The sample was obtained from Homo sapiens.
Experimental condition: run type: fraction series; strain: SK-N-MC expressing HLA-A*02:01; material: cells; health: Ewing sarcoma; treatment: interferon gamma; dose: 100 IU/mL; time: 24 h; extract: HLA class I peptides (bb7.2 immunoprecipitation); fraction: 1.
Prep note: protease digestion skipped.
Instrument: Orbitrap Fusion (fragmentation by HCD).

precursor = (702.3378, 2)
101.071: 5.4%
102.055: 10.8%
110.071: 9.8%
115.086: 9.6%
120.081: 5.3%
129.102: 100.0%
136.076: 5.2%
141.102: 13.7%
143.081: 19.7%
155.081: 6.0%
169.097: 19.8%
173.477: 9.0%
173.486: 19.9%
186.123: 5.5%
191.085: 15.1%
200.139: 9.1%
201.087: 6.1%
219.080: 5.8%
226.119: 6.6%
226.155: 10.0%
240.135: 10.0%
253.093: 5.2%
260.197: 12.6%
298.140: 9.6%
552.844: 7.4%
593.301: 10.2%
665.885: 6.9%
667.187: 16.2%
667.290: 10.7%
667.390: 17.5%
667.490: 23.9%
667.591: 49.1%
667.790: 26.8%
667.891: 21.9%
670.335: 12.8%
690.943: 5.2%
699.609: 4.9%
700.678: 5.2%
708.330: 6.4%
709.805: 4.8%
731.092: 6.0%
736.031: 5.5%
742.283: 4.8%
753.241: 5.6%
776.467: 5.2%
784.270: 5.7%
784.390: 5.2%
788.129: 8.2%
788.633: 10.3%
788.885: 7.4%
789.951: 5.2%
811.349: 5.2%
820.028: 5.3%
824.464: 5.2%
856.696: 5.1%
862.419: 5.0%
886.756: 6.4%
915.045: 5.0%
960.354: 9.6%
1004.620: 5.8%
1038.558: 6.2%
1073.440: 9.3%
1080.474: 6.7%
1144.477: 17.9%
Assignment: SMM[+15.9949]DVDHQIAKL [highly likely]
Mods: oxidation on M3; Formula: C58H98N16O20S2; Matched intensity: 18%; Bond coverage: 6 of 11; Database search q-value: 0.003; Precursor neutral mass: 1402.661 Da
Fragment matches: immonium Q (101.071), immonium H (110.071), a2 (191.085), b2 (219.080), y2 (260.197), y10 2+ (593.301), parent-CH4SO 2+ (670.335), y7 (824.464), b8 (960.354), y9 (1038.558), b9 (1073.440), b10-CH4SO (1080.474), b10 (1144.477)